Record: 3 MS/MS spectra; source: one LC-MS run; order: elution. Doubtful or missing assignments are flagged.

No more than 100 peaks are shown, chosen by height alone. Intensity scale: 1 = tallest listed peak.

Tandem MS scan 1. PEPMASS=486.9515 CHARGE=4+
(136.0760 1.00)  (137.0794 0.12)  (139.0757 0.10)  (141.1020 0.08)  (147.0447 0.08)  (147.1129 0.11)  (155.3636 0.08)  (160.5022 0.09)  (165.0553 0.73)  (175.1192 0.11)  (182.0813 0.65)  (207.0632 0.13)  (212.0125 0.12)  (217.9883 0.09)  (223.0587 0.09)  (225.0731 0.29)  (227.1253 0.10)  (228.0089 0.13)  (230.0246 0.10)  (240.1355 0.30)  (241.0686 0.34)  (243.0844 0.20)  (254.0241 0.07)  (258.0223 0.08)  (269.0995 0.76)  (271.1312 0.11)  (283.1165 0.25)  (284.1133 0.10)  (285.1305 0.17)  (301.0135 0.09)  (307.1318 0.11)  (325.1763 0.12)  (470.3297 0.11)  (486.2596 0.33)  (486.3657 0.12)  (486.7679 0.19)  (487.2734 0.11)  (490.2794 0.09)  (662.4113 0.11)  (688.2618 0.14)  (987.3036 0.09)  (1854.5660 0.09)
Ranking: no confident match

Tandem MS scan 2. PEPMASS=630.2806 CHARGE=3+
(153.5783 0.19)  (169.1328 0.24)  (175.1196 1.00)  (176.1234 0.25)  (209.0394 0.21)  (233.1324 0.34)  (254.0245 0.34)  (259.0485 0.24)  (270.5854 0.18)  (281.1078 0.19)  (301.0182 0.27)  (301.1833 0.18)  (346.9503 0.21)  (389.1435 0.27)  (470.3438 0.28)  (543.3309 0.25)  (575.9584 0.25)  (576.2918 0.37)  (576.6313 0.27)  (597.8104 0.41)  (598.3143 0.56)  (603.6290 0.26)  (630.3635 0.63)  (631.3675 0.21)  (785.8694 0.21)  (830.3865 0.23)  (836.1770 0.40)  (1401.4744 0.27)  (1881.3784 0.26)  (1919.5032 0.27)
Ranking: not identified

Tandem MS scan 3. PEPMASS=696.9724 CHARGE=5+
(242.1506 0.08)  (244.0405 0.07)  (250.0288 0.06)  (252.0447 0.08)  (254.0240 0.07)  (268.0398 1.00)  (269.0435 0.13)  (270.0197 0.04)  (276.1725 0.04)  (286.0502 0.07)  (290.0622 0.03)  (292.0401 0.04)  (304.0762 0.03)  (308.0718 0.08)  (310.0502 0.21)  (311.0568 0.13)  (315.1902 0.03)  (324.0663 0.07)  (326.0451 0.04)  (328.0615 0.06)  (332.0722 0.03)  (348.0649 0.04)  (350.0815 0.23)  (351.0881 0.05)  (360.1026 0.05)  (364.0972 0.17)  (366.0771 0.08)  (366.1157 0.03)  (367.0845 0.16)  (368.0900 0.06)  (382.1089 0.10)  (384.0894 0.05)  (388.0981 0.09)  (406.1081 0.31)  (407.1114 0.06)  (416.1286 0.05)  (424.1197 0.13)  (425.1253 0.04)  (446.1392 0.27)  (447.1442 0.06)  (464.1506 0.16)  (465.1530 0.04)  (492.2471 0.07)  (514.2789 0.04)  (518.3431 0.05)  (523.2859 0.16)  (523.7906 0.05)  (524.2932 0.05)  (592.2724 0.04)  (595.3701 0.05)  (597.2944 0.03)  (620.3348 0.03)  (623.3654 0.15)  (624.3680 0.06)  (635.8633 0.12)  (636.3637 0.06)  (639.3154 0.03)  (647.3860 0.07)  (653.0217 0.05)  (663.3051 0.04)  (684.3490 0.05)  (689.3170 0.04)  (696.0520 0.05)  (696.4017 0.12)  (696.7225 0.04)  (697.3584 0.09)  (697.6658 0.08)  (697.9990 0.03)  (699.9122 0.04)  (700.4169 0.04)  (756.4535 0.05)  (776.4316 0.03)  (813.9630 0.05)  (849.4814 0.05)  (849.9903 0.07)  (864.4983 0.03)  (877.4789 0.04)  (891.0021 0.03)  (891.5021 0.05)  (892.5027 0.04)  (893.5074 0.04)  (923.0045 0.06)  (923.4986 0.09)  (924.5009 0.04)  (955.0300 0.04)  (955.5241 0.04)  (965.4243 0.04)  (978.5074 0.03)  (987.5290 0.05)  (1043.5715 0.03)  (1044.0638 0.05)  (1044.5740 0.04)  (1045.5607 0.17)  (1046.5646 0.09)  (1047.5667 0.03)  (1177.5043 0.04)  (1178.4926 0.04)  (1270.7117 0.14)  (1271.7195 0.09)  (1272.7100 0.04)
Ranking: unknown

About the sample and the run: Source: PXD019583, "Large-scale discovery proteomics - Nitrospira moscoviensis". Sample source (organism): Nitrospira moscoviensis. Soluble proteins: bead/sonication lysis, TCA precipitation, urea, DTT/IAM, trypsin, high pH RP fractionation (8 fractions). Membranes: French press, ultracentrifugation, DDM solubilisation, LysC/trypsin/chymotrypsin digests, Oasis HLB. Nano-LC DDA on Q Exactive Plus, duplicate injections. Sample details: strain: M-1; genome: NZ_CP011801.1; material: cells; medium: NOB mineral salts medium with nitrite; setting: membrane bioreactor, steady state; extract: membrane protein fraction (DDM solubilised). Digestion protease: trypsin.